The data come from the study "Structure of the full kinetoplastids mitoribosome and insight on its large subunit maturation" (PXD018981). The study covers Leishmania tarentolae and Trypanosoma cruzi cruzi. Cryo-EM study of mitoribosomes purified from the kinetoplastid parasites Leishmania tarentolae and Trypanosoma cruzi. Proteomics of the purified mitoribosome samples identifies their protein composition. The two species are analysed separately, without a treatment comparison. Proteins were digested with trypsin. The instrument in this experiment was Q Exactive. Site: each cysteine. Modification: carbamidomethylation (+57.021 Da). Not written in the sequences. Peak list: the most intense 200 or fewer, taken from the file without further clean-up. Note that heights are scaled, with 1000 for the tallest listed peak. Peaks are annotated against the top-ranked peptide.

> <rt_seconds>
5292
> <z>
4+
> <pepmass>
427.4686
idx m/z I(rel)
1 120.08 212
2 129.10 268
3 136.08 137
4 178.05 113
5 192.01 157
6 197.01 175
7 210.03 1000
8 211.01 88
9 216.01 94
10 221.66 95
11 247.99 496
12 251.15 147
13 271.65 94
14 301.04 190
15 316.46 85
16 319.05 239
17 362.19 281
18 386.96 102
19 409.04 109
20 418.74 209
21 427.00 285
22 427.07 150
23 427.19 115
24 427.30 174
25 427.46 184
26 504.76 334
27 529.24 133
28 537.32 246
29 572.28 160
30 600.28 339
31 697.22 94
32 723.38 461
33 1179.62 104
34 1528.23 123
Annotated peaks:
* 537.32 = y4
* 723.38 = y6 +GE
* 362.19 = y6++
* 418.74 = y7++ +I
* 504.76 = y9++ +GD
* 251.15 = b2 +LH
* 529.24 = b4 +YD
* 600.28 = b5 +A
* 572.28 = a5
* 427.46 = prec++++
* 120.08 = immonium F
* 136.08 = immonium Y
Potential peptides:
1. LHYDAVGDIGEFKSR (prob. 99%)
Modifications: none
Chemical formula: C76H115N21O24
Mass error: +1.7 ppm
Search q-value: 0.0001
Precursor neutral mass: 1705.845 Da
Residues the ladder does not order: L1-H2, Y3-D4, G7-D8, G10-E11, F12-R15